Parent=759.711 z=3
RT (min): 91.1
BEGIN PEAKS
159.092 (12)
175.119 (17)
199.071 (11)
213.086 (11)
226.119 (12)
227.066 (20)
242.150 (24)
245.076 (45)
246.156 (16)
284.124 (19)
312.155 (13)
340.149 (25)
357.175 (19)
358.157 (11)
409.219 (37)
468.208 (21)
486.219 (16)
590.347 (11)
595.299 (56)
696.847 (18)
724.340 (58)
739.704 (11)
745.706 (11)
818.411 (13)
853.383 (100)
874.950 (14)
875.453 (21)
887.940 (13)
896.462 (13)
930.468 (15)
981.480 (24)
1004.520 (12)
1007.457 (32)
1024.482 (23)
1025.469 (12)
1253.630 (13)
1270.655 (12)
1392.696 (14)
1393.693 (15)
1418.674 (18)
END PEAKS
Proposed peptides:
- EDLQLDKPASGVK[Carbamyl]EEWYAR	about even, 50%
- EDLQLDK[Carbamyl]PASGVKEEWYAR	about even, 45%
Positional isomers that this scan does not fully resolve.
From protein: General transcription factor II-I (GTF2I, P78347)
Residues: 444-462
Organism: Homo sapiens
Measured neutral mass: 2276.111 Da
Peak assignments, taking the likeliest candidate:
BEGIN PEAKS
159.092 (12) "Imm-W"
175.119 (17) "y1"
199.071 (11) "unknown"
213.086 (11) "unknown"
226.119 (12) "unknown"
227.066 (20) "b2-H2O"
242.150 (24) "int(LQ)"
245.076 (45) "b2"
246.156 (16) "y2"
284.124 (19) "unknown"
312.155 (13) "unknown"
340.149 (25) "b3-H2O"
357.175 (19) "int(DLQ)"
358.157 (11) "b3"
409.219 (37) "y3"
468.208 (21) "b4-H2O"
486.219 (16) "b4"
590.347 (11) "unknown"
595.299 (56) "y4"
696.847 (18) "unknown"
724.340 (58) "y5"
739.704 (11) "unknown"
745.706 (11) "unknown"
818.411 (13) "unknown"
853.383 (100) "y6"
874.950 (14) "unknown"
875.453 (21) "unknown"
887.940 (13) "y15-NH3++"
896.462 (13) "y15++"
930.468 (15) "unknown"
981.480 (24) "unknown"
1004.520 (12) "unknown"
1007.457 (32) "y7-NH3"
1024.482 (23) "y7"
1025.469 (12) "unknown"
1253.630 (13) "b12"
1270.655 (12) "unknown"
1392.696 (14) "unknown"
1393.693 (15) "unknown"
1418.674 (18) "y12-NH3"
END PEAKS

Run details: Sample species: Homo sapiens. The sample: strain: LoVo. The protease used was trypsin. The experiment used HCD for fragmentation.